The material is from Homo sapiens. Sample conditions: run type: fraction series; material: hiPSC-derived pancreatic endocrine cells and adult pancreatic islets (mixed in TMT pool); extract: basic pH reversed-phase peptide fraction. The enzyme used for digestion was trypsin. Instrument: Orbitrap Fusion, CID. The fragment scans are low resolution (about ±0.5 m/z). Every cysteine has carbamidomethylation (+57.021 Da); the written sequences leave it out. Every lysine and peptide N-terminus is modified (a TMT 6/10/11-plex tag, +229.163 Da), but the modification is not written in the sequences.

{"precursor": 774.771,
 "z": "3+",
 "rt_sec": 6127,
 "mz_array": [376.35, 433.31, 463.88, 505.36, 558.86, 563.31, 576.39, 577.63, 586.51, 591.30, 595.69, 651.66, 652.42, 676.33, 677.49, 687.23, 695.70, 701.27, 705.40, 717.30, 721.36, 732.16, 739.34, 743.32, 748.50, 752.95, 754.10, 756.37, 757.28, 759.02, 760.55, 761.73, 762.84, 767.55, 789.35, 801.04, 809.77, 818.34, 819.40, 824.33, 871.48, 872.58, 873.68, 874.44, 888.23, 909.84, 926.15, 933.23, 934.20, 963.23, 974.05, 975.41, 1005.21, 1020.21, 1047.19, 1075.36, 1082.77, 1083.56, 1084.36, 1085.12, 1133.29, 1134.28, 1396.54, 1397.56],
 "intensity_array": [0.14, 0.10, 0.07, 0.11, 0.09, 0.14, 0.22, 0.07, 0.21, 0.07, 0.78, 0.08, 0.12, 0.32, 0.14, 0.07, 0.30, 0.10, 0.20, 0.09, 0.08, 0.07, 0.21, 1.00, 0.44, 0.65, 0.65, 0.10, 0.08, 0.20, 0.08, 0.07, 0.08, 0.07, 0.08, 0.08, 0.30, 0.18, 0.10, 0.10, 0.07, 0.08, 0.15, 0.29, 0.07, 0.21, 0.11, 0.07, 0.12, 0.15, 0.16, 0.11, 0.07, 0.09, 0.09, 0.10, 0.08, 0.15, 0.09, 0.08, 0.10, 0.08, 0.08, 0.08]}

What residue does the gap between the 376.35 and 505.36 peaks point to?
It works out to 129.01, which fits glutamate (E) (residue mass 129.04).

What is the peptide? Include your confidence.
EKGSTLDLSDLEAEK
ID confidence: 99%
Runners-up: nothing close

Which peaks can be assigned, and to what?
376.35,y1
505.36,y2
576.39,y3
586.51,b7-H2O++
595.69,b7++
695.70,b9++
705.40,y4
732.16,y11++
752.95,b10++
809.77,b11++
818.34,y5
819.40,y5 M+1
874.44,b12++
909.84,b13++

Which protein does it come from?
Stearoyl-CoA desaturase (SCD, O00767), residues 195 to 209.

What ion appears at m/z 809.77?
That's b11++ at m/z 809.77, in other words the first 11 residues (EKGSTLDLSDL), charge 2+.